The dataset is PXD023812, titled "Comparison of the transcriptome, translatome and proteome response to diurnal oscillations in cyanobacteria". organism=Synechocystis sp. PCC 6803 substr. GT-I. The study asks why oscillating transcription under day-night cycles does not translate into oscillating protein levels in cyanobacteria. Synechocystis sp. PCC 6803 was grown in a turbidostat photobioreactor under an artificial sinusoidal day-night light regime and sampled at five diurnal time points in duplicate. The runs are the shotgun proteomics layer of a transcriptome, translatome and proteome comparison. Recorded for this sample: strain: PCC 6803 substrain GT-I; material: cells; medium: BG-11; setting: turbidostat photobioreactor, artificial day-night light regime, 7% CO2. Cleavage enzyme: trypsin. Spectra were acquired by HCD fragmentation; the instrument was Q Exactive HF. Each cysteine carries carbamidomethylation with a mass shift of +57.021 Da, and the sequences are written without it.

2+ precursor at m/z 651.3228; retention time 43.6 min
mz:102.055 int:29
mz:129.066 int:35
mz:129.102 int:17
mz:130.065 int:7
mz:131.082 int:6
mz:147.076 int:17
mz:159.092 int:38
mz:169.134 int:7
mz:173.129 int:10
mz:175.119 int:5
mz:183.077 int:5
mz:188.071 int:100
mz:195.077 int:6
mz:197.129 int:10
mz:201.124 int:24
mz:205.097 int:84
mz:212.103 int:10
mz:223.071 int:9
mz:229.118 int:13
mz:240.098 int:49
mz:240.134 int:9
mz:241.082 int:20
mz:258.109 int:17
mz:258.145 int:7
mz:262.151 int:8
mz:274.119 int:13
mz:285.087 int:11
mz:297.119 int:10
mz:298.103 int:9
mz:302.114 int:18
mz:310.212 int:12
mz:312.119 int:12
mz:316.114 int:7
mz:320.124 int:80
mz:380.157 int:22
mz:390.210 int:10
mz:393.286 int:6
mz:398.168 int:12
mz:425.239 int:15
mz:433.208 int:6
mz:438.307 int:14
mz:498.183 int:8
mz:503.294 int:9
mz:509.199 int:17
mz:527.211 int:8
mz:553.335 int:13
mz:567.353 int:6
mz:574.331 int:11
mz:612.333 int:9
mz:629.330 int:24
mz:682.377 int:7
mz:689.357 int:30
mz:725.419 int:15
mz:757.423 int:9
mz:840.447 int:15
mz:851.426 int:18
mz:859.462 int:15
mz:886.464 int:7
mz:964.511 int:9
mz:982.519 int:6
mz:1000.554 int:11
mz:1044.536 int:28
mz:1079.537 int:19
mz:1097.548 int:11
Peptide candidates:
1. EQGTEKPVLDW, 99%
Modifications: none | Elemental formula: C58H88N14O20 | Mass error: +0.9 ppm | Matched intensity: 56% | Backbone bonds with an ion: 7 of 10 | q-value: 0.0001 | Observed mass: 1300.631 Da | Order taken from the database: E1-Q2, G3-T4, P7-V8
Explained peaks:
mz:102.055 int:29 a1
mz:129.066 int:35 none
mz:129.102 int:17 none
mz:130.065 int:7 none
mz:131.082 int:6 none
mz:147.076 int:17 none
mz:159.092 int:38 imm. W
mz:169.134 int:7 int PV-CO
mz:173.129 int:10 none
mz:175.119 int:5 none
mz:183.077 int:5 none
mz:188.071 int:100 none
mz:195.077 int:6 none
mz:197.129 int:10 int PV
mz:201.124 int:24 int LD-CO
mz:205.097 int:84 y1
mz:212.103 int:10 none
mz:223.071 int:9 none
mz:229.118 int:13 int LD
mz:240.098 int:49 b2-H2O
mz:240.134 int:9 int EK-H2O
mz:241.082 int:20 b2-NH3
mz:258.109 int:17 b2
mz:258.145 int:7 int EK
mz:262.151 int:8 none
mz:274.119 int:13 none
mz:285.087 int:11 none
mz:297.119 int:10 b3-H2O
mz:298.103 int:9 b3-NH3
mz:302.114 int:18 y2-H2O
mz:310.212 int:12 int PVL
mz:312.119 int:12 none
mz:316.114 int:7 none
mz:320.124 int:80 y2
mz:380.157 int:22 none
mz:390.210 int:10 none
mz:393.286 int:6 none
mz:398.168 int:12 b4-H2O
mz:425.239 int:15 int PVLD
mz:433.208 int:6 y3
mz:438.307 int:14 int KPVL
mz:498.183 int:8 none
mz:503.294 int:9 none
mz:509.199 int:17 none
mz:527.211 int:8 b5-H2O
mz:553.335 int:13 none
mz:567.353 int:6 none
mz:574.331 int:11 none
mz:612.333 int:9 none
mz:629.330 int:24 y5
mz:682.377 int:7 none
mz:689.357 int:30 none
mz:725.419 int:15 none
mz:757.423 int:9 y6
mz:840.447 int:15 none
mz:851.426 int:18 b8-H2O
mz:859.462 int:15 none
mz:886.464 int:7 y7
mz:964.511 int:9 b9-H2O
mz:982.519 int:6 b9
mz:1000.554 int:11 none
mz:1044.536 int:28 y9
mz:1079.537 int:19 b10-H2O
mz:1097.548 int:11 b10